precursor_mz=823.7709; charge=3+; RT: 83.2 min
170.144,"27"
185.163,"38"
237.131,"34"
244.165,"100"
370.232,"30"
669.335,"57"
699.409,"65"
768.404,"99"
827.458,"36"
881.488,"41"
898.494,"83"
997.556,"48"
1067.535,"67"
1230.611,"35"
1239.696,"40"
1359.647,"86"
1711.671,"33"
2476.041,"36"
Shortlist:
  HVVFGEVLEGYEIVAQIENVPK (99%)
Modifications: none
Molecular formula: C114H177N27O34
Calculated mass: 2468.2951 Da
Mass error: -1.7 ppm
Matched intensity: 83%
Bonds covered: 12 of 21
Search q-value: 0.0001
Source protein: Peptidyl-prolyl cis-trans isomerase (ASPBRDRAFT_44225, A0A1L9UI09)
Residues: 157-178
Species: Aspergillus brasiliensis
Measured neutral mass: 2468.291 Da
Ion assignments: {"b2": 237.131, "y2": 244.165, "b6": 669.335, "y6": 699.409, "b7": 768.404, "y7": 827.458, "b8": 881.488, "y8": 898.494, "y9": 997.556, "b10": 1067.535, "b11": 1230.611, "y11": 1239.696, "b12": 1359.647}

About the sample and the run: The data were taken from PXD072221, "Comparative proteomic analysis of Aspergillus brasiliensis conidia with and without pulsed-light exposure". The sample is from Aspergillus brasiliensis CBS 101740. Recorded for this sample: strain: CBS 101740; material: conidia; treatment: pulsed light; dose: 1.24 J/cm2. The sample was digested using trypsin. What were the spectra measured on? Q Exactive HF.